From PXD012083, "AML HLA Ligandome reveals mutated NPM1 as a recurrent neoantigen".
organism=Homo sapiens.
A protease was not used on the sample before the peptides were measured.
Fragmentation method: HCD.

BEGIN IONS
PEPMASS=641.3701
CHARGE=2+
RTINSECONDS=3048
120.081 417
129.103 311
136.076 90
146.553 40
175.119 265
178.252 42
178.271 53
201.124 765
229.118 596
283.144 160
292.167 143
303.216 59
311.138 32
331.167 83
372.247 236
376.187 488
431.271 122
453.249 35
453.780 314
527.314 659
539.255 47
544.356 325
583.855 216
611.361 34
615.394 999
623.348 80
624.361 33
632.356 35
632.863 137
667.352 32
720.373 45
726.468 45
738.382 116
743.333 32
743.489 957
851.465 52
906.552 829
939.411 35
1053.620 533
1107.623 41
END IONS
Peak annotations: y1 at 175.12, y2 at 303.22, y3 at 431.27, y4 at 544.36, y5 at 615.39, y6 at 743.49, y6^2 at 372.25, y7 at 906.55, y7^2 at 453.78, y8 at 1053.62, y8^2 at 527.31, y9^2 at 583.86, b2 at 229.12, b3 at 376.19, b4 at 539.26, b5 at 667.35, b6 at 738.38, b7 at 851.47, b9 at 1107.62, y6-NH3 at 726.47, b6-H2O at 720.37, a2 at 201.12, internal FY-CO at 283.14, internal YK at 292.17, internal FY at 311.14, F immonium at 120.08, Y immonium at 136.08
Peptide: DIFYKAIQKR (99%)
Modifications: none
Molecular formula: C60H96N16O15
Error: +1.2 ppm
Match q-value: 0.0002
Source protein: Lanosterol 14-alpha demethylase (CYP51A1, Q16850)
Neutral mass: 1280.726 Da